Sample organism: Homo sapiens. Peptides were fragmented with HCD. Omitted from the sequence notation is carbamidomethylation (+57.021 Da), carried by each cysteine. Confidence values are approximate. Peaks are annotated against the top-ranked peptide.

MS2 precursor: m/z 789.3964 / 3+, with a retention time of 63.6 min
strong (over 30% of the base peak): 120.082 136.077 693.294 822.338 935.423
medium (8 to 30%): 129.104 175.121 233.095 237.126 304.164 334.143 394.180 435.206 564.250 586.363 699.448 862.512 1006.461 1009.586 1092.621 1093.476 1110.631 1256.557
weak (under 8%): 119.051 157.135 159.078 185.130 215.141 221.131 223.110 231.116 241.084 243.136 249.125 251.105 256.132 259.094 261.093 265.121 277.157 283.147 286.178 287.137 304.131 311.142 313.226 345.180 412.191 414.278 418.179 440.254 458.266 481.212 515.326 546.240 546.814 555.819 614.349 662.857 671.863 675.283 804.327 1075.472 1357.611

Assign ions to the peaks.
175.121 -> y1, 304.164 -> y2, 435.206 -> y3, 564.250 -> y4, 693.294 -> y5, 822.338 -> y6, 935.423 -> y7, 1006.461 -> y8, 1256.557 -> y10, 1357.611 -> y11, 313.226 -> b3, 414.278 -> b4, 515.326 -> b5, 586.363 -> b6, 699.448 -> b7, 862.512 -> b8, 1009.586 -> b9, 1110.631 -> b10, 555.819 -> b10++, 287.137 -> y2-NH3, 418.179 -> y3-NH3, 546.240 -> y4-H2O, 675.283 -> y5-H2O, 804.327 -> y6-H2O, 1092.621 -> b10-H2O, 546.814 -> b10-H2O++, 671.863 -> b12-H2O++, 157.135 -> internal-LA-CO, 159.078 -> internal-SA, 185.130 -> internal-LA, 215.141 -> internal-LE-CO, 221.131 -> internal-FT-CO, 223.110 -> internal-YS-CO, 231.116 -> internal-FT-H2O, 233.095 -> internal-YS-H2O, 237.126 -> internal-TY-CO, 241.084 -> internal-EE-H2O, 243.136 -> internal-LE, 249.125 -> internal-FT, 251.105 -> internal-YS, 259.094 -> internal-EE, 261.093 -> internal-EM, 265.121 -> internal-TY, 277.157 -> internal-LY, 283.147 -> internal-YF-CO, 286.178 -> internal-LAT, 311.142 -> internal-YF, 345.180 -> internal-ATTA, 394.180 -> internal-YFT-H2O, 412.191 -> internal-YFT, 120.082 -> F immonium, 136.077 -> Y immonium

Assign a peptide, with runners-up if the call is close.
KLATTALYFTYSALEEEMER
Match probability: 99%

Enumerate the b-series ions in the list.
b3, b4, b5, b6, b7, b8, b9 and b10.

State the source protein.
Heme oxygenase 2 (HMOX2, P30519), residues 68 to 87.

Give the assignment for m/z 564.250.
m/z: 564.250 | Ion: y4 | Description: the last 4 residues (EMER), charge 1+

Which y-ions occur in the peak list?
y1, y2, y3, y4, y5, y6, y7, y8, y10 and y11.